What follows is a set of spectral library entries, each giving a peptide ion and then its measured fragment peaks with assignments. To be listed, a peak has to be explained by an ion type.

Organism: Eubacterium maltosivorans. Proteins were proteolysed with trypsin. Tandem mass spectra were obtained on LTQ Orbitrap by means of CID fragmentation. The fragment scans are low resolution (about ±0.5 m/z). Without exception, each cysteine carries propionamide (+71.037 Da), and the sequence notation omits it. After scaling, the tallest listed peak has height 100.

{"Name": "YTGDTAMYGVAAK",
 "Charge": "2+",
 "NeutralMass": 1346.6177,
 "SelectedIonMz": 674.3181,
 "mass": [265.06, 289.24, 437.10, 510.36, 591.23, 592.79, 608.51, 665.70, 739.19, 810.32, 903.30, 911.51, 1059.26, 1083.44, 1184.63],
 "h": [23, 14, 21, 6, 30, 10, 18, 74, 28, 13, 9, 15, 19, 100, 9],
 "annotation": ["b2", "y3", "b4", "a5", "b6-H2O or y6-NH3", "y12²⁺", "y6", "parent-H2O²⁺", "y7", "y8", "b8", "y9", "b10", "y11", "y12"]}
Conf.: 99%

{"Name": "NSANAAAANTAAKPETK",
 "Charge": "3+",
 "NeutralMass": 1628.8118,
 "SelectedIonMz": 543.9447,
 "mass": [173.98, 202.01, 248.16, 273.13, 387.18, 441.15, 474.25, 480.45, 515.73, 551.28, 587.02, 622.53, 679.56, 683.06, 692.01, 714.83, 758.60, 845.55],
 "h": [2, 13, 9, 8, 2, 8, 2, 3, 11, 8, 57, 35, 100, 12, 4, 62, 10, 2],
 "annotation": ["a2", "b2", "y2", "b3", "b4", "b5-NH3", "y4", "y9²⁺", "y10²⁺", "y11²⁺", "y12²⁺", "y13²⁺", "y14²⁺", "b15-H2O²⁺", "b15²⁺", "y15²⁺", "y16²⁺", "y8"]}
Conf.: 99%

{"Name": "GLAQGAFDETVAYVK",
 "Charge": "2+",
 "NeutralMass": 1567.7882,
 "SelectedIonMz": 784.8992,
 "mass": [480.31, 664.37, 680.37, 699.79, 760.42, 775.74, 809.35, 924.45, 973.28, 1071.38, 1089.22, 1142.32, 1199.47, 1422.57],
 "h": [21, 31, 10, 59, 16, 42, 17, 25, 12, 100, 20, 16, 82, 18],
 "annotation": ["y4", "y12²⁺", "y6", "y13²⁺", "b8", "parent-H2O²⁺", "y7", "y8", "b10-NH3", "y9", "b11", "y10 or b12-H2O", "y11", "b14"]}
Conf.: 99%